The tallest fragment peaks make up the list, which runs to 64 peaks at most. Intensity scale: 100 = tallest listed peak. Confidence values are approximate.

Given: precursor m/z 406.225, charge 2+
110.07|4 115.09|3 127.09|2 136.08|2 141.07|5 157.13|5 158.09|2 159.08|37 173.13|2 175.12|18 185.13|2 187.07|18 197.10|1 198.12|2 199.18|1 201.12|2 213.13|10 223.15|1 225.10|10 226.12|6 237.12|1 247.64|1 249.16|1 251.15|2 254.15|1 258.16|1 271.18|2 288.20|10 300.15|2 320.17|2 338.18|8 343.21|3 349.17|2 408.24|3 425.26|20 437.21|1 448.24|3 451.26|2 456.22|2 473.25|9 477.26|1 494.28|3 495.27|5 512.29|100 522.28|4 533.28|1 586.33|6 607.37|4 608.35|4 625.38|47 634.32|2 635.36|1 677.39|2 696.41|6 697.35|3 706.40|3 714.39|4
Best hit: DALSHLR, 99%
Molecular formula: C34H58N12O11; Theoretical neutral mass: 810.4348 Da; Matched intensity: 79%; Cleavages seen: 6 of 6; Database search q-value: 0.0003; Observed mass: 810.435 Da
Peak annotations: y4 (512.29), y5 (625.38), a2 (159.08), y3 (425.26), y1 (175.12), b2 (187.07), y2 (288.20), SH internal (225.10), LSH internal (338.18), y6 (696.41), AL-28 internal (157.13), y4-17 (495.27), imm. H (110.07), y5-18 (607.37), y5-17 (608.35), y3-17 (408.24), y4-18 (494.28), LSH-18 internal (320.17), y2-17 (271.18), HL internal (251.15), LS-28 internal (173.13), b3 (300.15), LS internal (201.12), y1-17 (158.09), AL internal (185.13), y4-18^2+ (247.64), SH-28 internal (197.10), HL-28 internal (223.15)

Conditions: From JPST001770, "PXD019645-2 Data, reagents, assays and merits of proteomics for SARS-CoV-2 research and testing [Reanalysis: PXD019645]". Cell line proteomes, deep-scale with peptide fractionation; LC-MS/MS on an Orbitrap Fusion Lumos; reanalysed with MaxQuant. Cleaved with trypsin. Acquisition instrument: Orbitrap Fusion Lumos.